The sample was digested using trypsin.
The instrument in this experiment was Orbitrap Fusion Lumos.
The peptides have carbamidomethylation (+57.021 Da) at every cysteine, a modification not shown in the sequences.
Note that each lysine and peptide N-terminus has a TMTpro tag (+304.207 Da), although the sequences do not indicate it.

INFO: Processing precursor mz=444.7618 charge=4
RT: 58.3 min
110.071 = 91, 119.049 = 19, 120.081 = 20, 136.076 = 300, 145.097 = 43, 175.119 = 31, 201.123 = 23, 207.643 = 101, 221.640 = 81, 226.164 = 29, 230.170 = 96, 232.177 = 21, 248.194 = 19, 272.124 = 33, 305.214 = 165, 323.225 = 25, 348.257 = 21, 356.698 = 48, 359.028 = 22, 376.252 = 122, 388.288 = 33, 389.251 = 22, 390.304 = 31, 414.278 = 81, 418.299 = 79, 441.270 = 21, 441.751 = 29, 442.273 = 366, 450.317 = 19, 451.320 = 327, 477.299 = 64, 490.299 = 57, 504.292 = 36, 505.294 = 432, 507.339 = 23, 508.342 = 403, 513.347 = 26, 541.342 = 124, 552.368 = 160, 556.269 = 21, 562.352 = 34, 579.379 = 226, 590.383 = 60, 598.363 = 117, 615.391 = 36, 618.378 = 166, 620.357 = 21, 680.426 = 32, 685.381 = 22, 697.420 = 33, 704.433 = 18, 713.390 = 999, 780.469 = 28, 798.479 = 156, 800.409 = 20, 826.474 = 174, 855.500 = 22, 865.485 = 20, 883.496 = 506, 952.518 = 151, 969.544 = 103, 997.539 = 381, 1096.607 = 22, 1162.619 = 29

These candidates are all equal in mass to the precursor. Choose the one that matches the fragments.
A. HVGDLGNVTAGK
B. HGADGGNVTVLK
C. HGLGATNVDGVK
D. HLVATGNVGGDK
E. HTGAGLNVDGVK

A = HVGDLGNVTAGK.

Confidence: high, 99%
Identified fragments: y1 = 451.320, y1 2+ = 226.164, y2 = 508.342, y3 = 579.379, y4 = 680.426, b1 = 442.273, b1 2+ = 221.640, b2 = 541.342, b3 = 598.363, b4 = 713.390, b5 = 826.474, b6 = 883.496, b7 = 997.539, b8 = 1096.607, y3-NH3 = 562.352, b6-H2O = 865.485, a1 = 414.278, a2 = 513.347, a5 = 798.479, a6 = 855.500, a7 = 969.544, int(VT) = 201.123, int(VGD) = 272.124, imm H = 110.071, whole tag = 305.214